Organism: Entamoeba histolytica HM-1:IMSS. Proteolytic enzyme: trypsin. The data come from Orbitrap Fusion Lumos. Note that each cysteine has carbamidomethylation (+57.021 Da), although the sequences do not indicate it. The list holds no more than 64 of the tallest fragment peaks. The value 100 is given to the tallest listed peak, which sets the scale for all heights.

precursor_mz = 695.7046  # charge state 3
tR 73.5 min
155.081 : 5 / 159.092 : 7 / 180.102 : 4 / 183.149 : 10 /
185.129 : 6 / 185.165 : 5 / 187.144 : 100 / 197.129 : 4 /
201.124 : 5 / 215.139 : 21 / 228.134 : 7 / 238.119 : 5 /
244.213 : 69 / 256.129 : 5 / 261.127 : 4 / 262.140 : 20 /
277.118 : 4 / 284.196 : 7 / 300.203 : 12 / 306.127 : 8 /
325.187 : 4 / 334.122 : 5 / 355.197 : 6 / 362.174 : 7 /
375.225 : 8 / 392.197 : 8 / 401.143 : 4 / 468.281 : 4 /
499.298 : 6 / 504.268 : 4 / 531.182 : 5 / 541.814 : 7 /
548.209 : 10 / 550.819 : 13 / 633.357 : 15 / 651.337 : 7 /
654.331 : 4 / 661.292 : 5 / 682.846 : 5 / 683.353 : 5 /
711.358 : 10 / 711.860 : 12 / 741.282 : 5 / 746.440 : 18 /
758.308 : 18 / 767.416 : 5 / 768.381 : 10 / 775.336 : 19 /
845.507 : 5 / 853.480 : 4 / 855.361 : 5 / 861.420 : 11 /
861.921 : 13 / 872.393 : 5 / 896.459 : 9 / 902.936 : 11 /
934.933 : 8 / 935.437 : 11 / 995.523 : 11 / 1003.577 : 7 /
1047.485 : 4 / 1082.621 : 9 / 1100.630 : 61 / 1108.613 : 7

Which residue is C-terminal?
K = lysine.

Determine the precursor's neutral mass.
It is 2084.092 Da, since (m/z − 1.00728) × 3 gives that value.

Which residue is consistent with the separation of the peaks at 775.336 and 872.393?
The gap amounts to 97.057; the matching residue is proline (P) at residue mass 97.053.

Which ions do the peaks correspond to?
* 238.119 = internal PGT-H2O
* 256.129 = internal PGT
* 325.187 = internal INP
* 355.197 = internal PGTV
* 401.143 = b4
* 468.281 = internal PGTVI
* 531.182 = b5-NH3
* 541.814 = y11-H2O 2+
* 548.209 = b5
* 550.819 = y11 2+
* 633.357 = y6
* 661.292 = b6
* 746.440 = y7
* 758.308 = b7-NH3
* 775.336 = b7
* 845.507 = y8
* 855.361 = b8-NH3
* 872.393 = b8
* 1003.577 = y10
* 1082.621 = y11-H2O
* 1100.630 = y11

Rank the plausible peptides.
DGNNFINPLPGTVITQGVTK
P(correct): 0.99
Likely also present: LAVIVEILDHNR, 2+, precursor 696.40. Ions: b2 185.129, b3 284.196, y5 654.331, y6 767.416, y7 896.459, y8 995.523, y9 1108.613